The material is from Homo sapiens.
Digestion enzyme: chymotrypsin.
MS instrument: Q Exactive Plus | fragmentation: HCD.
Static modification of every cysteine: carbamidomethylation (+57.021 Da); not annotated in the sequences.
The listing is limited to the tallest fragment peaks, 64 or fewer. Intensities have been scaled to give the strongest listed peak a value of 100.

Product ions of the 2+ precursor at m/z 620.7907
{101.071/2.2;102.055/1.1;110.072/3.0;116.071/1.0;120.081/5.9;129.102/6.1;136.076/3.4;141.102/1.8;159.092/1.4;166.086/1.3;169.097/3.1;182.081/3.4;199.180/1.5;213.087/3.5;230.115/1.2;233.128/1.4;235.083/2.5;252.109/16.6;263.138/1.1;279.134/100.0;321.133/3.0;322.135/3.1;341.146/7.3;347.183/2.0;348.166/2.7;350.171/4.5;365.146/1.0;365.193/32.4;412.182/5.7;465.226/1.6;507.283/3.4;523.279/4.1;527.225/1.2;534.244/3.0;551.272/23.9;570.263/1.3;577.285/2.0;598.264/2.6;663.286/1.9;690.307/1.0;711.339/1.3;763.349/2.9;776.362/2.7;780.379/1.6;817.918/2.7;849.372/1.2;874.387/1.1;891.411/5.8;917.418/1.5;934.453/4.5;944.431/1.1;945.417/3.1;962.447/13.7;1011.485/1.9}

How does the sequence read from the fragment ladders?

At charge 2+, a precursor m/z of 620.7907 gives a neutral mass of 1239.567 Da.

Beginning at water plus a proton (19.018), read the y ions from the C-terminus:
y1 182.081: +163.063 = Y
y2 279.134: +97.053 = P
y3 350.171: +71.037 = A
y ion 690.307: +340.136 = an unread stretch
Remaining mass between the last y ion and MH+: 550.27 = an unread stretch

b ladder, starting at 1.007 for a proton, read from the N-terminus:
b2 252.109: +251.102 = a gap that fits H + N (order open)
b3 365.193: +113.084 = L/I
b4 551.272: +186.079 = W
b6 763.349: +212.077 = a gap that fits D + P (order open)
b7 891.411: +128.062 = Q
b8 962.447: +71.036 = A
Last b ion to MH+ minus water: 260.12 = a gap that fits L/I + M(+15.99), or P + Y (order open)

Sequence with mass gaps: (251.102 Da)LW(212.077 Da)QAPY. Mass does not tell L from I, so L stands for either.

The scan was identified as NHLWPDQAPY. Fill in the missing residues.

251.102 Da is NH, whose residues add up to 251.102.
212.077 Da is PD, whose residues add up to 212.080.
Whole peptide: calculated 1239.567 Da, measured 1239.567.

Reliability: 99%
Annotated peaks: 101.071 Q immonium; 110.072 H immonium; 136.076 Y immonium; 141.102 AP-CO internal; 159.092 W immonium; 169.097 AP internal; 182.081 y1; 213.087 PD internal; 235.083 b2-NH3; 252.109 b2; 279.134 y2; 341.146 PDQ internal; 347.183 b3-H2O; 348.166 b3-NH3; 350.171 y3; 365.193 b3; 412.182 PDQA internal; 523.279 a4; 527.225 WPDQ internal; 534.244 b4-NH3; 551.272 b4; 690.307 y6; 763.349 b6; 874.387 b7-NH3; 891.411 b7; 934.453 a8; 944.431 b8-H2O; 945.417 b8-NH3; 962.447 b8